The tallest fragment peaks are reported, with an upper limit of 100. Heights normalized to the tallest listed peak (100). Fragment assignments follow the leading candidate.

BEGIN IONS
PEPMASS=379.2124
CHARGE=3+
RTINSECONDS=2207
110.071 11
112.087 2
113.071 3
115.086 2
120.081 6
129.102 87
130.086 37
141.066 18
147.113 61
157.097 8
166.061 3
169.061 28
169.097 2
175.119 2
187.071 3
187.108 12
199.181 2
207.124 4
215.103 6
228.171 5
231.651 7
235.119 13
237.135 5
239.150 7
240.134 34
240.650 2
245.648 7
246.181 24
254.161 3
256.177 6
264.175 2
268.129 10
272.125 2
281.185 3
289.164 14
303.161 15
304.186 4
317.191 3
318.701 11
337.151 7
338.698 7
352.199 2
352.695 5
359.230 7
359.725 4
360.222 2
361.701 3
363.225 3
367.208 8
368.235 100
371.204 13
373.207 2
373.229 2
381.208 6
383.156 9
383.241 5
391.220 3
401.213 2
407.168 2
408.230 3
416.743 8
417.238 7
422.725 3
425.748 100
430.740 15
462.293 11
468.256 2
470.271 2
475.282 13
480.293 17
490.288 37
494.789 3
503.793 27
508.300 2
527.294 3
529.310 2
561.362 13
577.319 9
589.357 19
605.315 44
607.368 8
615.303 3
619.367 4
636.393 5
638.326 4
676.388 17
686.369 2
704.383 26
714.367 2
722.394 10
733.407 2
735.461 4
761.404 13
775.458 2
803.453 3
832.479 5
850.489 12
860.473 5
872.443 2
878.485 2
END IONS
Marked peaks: 368.235 y6^2; 425.748 y7^2; 129.102 y1-H2O; 147.113 y1; 130.086 y1-NH3; 490.288 internal-VRPH; 169.061 b2-H2O; 503.793 y9^2; 246.181 y2; 480.293 y4; 371.204 internal-DVR; 475.282 y8^2; 235.119 internal-PH; 187.108 internal-VD-CO; 850.489 y7; 318.701 y5^2; 110.071 Imm-H; 268.129 b3-H2O; 383.156 b4-H2O; 416.743 y7-H2O^2; 157.097 internal-GV; 417.238 y7-NH3^2; 215.103 internal-VD; 256.177 internal-VR; 636.393 y5; 228.171 y2-H2O; 383.241 y3; 832.479 y7-H2O; 237.135 internal-HV; 207.124 internal-PH-CO; 619.367 y5-NH3; 638.326 b6-H2O; 359.725 y6-NH3^2; 735.461 y6; 317.191 y8^3; 187.071 b2; 391.220 internal-RPH; 494.789 y9-H2O^2; 254.161 internal-RP; 872.443 b8-H2O; 272.125 internal-GVD; 373.207 p-H2O^3; 112.087 Imm-R-NH3; 240.650 y4^2; 470.271 internal-VDVR; 468.256 internal-DVRP
Assignment: EGVDVRPHVK
Probability correct: 0.99
Alternative assignments: n/a
Mods: none
Molecular formula: C49H82N16O15
Monoisotopic mass: 1134.6146 Da
Mass error: +0.7 ppm
Bonds covered: 9 of 9
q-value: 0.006
Source protein: Pyruvate, phosphate dikinase (GQ588_03370, A0A857DGC1)
Location: 706-715
Taxon: Dehalobacter restrictus
Measured neutral mass: 1134.615 Da
Order not fixed by the main ion series: none

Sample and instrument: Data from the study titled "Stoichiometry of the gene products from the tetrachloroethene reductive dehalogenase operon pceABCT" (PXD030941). The sample material stems from Dehalobacter restrictus. The peptides result from digestion with trypsin. Precursors were fragmented using HCD; instrument: Orbitrap Exploris 480.